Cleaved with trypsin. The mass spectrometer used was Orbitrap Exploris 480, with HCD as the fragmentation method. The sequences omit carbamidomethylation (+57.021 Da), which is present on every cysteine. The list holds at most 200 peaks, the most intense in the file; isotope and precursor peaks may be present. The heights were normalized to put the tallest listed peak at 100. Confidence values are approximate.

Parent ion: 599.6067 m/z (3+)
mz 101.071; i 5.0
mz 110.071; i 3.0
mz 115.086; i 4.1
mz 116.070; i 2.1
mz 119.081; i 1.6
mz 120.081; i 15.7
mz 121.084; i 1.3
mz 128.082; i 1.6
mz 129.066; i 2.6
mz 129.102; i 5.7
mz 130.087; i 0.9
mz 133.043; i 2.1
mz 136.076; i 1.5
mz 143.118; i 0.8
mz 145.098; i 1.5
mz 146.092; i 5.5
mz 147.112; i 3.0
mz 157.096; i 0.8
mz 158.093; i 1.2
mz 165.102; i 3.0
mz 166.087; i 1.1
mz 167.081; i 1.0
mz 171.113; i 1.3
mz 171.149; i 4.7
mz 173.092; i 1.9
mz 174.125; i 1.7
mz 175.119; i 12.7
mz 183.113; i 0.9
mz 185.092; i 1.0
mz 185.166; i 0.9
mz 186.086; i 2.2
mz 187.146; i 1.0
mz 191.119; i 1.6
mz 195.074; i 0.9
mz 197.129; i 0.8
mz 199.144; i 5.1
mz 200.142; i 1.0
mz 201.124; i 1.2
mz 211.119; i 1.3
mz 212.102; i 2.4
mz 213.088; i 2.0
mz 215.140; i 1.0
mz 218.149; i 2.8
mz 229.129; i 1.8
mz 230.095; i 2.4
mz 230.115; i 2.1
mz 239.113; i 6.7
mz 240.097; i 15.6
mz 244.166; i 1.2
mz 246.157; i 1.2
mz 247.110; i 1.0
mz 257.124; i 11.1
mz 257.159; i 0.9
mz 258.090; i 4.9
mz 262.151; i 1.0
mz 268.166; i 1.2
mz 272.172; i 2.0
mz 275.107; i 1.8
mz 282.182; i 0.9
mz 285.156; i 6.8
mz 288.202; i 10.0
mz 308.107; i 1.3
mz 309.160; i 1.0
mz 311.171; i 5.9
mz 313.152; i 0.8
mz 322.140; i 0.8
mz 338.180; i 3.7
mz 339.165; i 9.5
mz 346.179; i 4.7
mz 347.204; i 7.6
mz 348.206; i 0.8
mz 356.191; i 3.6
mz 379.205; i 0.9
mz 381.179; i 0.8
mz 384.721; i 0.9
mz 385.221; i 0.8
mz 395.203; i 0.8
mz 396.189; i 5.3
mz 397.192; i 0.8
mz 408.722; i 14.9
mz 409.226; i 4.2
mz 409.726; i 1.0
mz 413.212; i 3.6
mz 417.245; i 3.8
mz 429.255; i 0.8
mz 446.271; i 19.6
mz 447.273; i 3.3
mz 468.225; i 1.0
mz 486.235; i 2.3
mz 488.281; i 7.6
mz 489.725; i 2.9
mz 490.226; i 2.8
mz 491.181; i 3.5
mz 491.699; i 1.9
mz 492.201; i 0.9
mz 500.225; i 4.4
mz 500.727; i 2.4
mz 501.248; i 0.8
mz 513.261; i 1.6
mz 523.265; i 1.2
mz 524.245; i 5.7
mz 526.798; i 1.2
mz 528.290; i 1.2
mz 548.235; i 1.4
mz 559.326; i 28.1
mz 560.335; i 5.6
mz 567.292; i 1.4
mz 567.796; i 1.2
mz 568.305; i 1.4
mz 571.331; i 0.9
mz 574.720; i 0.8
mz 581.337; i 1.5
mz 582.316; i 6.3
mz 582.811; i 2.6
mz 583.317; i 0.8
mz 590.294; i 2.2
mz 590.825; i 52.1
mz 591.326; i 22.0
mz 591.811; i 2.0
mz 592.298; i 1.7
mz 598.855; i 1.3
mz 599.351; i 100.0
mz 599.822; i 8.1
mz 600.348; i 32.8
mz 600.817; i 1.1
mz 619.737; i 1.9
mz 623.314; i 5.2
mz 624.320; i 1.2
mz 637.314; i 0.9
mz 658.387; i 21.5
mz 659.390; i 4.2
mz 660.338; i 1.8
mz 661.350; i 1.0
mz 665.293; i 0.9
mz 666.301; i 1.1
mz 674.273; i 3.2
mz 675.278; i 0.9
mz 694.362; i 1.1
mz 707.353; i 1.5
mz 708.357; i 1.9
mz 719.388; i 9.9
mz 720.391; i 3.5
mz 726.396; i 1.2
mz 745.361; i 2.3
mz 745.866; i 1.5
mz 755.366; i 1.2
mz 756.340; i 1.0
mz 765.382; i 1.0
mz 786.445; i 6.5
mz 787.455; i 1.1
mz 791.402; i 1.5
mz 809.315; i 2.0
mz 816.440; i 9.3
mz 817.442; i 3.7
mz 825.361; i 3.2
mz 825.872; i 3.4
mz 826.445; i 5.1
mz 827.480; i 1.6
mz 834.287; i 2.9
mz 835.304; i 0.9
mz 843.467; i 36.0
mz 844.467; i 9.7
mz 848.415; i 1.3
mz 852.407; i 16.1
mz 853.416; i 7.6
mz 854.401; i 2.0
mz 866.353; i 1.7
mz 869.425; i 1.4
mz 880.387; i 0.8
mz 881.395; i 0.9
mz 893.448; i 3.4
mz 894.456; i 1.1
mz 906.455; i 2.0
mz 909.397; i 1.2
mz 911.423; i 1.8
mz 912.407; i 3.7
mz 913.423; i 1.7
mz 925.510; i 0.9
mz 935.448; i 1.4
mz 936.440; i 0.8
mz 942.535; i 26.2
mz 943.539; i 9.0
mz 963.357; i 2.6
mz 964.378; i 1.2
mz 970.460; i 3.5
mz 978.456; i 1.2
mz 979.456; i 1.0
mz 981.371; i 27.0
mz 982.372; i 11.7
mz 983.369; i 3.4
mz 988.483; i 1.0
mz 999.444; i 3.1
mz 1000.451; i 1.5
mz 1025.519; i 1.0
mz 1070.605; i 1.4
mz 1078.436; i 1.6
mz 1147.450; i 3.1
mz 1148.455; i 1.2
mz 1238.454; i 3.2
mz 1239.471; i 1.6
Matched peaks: 175.119 = y1 +R, 246.157 = y2 +A, 347.204 = y3 +T, 446.271 = y4 +V, 719.388 = y6 +CI, 816.440 = y7 +P, 408.722 = y7(2+), 988.483 = y9 +GD, 745.361 = y13(2+), 825.361 = y14(2+) +C, 308.107 = b2 +FC, 809.315 = b6, 866.353 = b7 +G, 981.371 = b8 +D, 491.181 = b8(2+), 1078.436 = b9 +P, 1238.454 = b10 +C, 619.737 = b10(2+), 158.093 = y1-NH3, 229.129 = y2-NH3, 165.102 = y3-H2O(2+), 970.460 = y9-H2O, 486.235 = y9-NH3(2+), 963.357 = b8-H2O, 120.081 = Imm-F, 133.043 = Imm-C(cam), 121.084 = Imm-F 13C, 348.206 = y3 13C, 409.226 = y7(2+) 13C, 409.726 = y7(2+) 13C2, 447.273 = y4 13C, 720.391 = y6 13C, 745.866 = y13(2+) 13C, 817.442 = y7 13C, 982.372 = b8 13C, 983.369 = b8 13C2
Likeliest peptide: FCDRTEGDPCIVTAR
Confidence: 99%
Mods: only the fixed ones
Elemental formula: C73H117N23O26S2
Theoretical neutral mass: 1795.7982 Da
Precursor error: +0.1 ppm
Bond coverage: 11 of 14
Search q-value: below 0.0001
Precursor neutral mass: 1795.798 Da
Order not fixed by the main ion series: D3-E6